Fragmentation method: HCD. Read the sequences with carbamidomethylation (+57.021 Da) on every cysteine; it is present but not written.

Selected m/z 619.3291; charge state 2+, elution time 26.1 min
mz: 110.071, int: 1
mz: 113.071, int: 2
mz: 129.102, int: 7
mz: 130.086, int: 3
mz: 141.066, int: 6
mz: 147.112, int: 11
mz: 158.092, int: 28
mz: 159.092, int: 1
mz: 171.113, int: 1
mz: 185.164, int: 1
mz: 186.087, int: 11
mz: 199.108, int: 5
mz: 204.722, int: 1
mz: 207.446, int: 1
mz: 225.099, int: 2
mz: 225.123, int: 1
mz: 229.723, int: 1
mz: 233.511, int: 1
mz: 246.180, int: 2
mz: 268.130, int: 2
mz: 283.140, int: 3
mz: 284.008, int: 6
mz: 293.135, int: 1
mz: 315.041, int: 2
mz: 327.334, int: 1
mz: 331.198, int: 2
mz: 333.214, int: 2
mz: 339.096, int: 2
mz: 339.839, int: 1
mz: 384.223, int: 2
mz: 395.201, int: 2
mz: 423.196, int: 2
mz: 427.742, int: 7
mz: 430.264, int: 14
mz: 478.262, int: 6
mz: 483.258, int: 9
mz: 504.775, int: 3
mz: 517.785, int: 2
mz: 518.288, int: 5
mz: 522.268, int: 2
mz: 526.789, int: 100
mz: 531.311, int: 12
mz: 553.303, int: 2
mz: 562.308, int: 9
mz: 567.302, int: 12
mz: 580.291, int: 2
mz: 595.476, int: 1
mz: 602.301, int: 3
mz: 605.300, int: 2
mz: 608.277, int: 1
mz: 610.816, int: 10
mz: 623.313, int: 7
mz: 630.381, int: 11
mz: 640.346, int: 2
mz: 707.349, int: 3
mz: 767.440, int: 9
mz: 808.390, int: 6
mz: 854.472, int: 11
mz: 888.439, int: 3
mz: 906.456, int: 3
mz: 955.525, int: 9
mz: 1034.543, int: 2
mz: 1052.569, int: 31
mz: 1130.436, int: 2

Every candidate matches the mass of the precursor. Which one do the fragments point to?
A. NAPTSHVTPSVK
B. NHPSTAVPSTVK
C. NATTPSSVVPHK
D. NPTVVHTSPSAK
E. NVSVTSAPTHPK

Selected: A, NAPTSHVTPSVK.

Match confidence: 0.99
Ions assigned: 147.112 [y1] | 246.180 [y2] | 333.214 [y3] | 430.264 [y4] | 531.311 [y5] | 630.381 [y6] | 767.440 [y7] | 384.223 [y7(2+)] | 854.472 [y8] | 427.742 [y8(2+)] | 955.525 [y9] | 478.262 [y9(2+)] | 1052.569 [y10] | 526.789 [y10(2+)] | 562.308 [y11(2+)] | 186.087 [b2] | 283.140 [b3] | 608.277 [b6] | 707.349 [b7] | 808.390 [b8] | 129.102 [y1-H2O] | 130.086 [y1-NH3] | 517.785 [y10-H2O(2+)] | 553.303 [y11-H2O(2+)] | 158.092 [a2] | 610.816 [precursor-NH3(2+)] | 171.113 [internal PT-CO] | 199.108 [internal PT] | 225.099 [internal SH] | 423.196 [internal PTSH] | 522.268 [internal PTSHV] | 623.313 [internal PTSHVT] | 110.071 [imm H]